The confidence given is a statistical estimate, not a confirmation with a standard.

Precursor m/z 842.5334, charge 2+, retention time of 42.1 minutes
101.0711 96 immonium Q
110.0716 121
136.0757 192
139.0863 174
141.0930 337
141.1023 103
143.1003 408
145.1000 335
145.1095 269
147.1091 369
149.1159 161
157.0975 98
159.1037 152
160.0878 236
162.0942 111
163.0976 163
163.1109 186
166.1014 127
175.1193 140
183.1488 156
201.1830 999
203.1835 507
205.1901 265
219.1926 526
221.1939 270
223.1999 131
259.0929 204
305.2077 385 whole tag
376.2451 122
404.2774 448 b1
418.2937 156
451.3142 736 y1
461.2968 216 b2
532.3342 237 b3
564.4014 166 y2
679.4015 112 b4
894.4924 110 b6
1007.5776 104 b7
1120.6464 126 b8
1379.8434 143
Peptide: [iTRAQ8plex]-VGAFQSLLLK[iTRAQ8plex] (99%)
Mods: an iTRAQ 8-plex tag on the N-terminus and an iTRAQ 8-plex tag on K10 | Precursor mass error: -1.3 ppm | Explained intensity: 28% | Protein match: 9,9'-di-cis-zeta-carotene desaturase (crtQ, B0JY94) | Location: 71-80 | Neutral mass: 1683.052 Da

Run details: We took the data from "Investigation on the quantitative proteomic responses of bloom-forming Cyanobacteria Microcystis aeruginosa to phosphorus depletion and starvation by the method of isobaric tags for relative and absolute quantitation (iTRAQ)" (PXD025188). The sample material stems from Microcystis aeruginosa. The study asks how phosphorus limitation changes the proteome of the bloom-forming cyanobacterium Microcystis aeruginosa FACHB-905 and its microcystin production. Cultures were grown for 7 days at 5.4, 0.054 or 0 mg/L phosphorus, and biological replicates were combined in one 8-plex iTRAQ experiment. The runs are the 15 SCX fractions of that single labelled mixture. Sample details: strain: FACHB-905; material: cells; medium: BG-11 with varied phosphorus; time: 7 days; mixed conditions: phosphorus 5.4 mg/L (2 replicates), 0.054 mg/L (3 replicates), 0 mg/L (3 replicates); fraction: SCX fraction 6. Digestion of the proteins employed trypsin. Data were collected with HCD fragmentation on Q Exactive HF.